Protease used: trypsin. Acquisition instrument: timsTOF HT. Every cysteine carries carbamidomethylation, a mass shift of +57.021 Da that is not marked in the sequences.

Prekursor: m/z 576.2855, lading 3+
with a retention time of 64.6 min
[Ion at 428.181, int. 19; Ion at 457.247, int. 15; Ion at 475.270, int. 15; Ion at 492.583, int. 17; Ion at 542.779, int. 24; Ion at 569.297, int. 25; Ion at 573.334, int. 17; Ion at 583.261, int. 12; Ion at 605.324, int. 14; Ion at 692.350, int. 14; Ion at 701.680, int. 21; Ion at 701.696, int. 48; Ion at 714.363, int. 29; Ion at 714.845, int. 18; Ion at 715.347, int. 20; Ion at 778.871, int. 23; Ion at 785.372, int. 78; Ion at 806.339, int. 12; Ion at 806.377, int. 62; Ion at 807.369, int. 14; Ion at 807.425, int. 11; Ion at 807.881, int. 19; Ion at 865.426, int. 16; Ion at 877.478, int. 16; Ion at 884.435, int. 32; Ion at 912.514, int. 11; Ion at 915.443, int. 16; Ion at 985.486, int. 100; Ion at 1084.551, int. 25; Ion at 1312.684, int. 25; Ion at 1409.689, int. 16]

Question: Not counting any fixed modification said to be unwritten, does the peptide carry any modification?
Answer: Yep: deamidation on N4.

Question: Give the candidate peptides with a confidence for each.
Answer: IGEN[Deamidated]DLVTVSEHAWR (0.95)

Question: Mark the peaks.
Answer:
ion	m/z
y9++	542.779
y4	569.297
y12++	714.363
y13++	778.871
y6	785.372
y14++	807.369
y7	884.435
y8	985.486
y9	1084.551
y11	1312.684
y12-H2O	1409.689

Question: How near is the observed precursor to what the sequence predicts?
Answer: Calculation gives m/z 576.2847, hence an error of +1.4 ppm.

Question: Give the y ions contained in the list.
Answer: y4, y6, y7, y8, y9, y11, y12, y13 and y14.

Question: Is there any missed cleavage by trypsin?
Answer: Zero.

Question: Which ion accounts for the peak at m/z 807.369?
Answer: That peak, m/z 807.369, is y14++: the last 14 residues (GENDLVTVSEHAWR), charge 2+.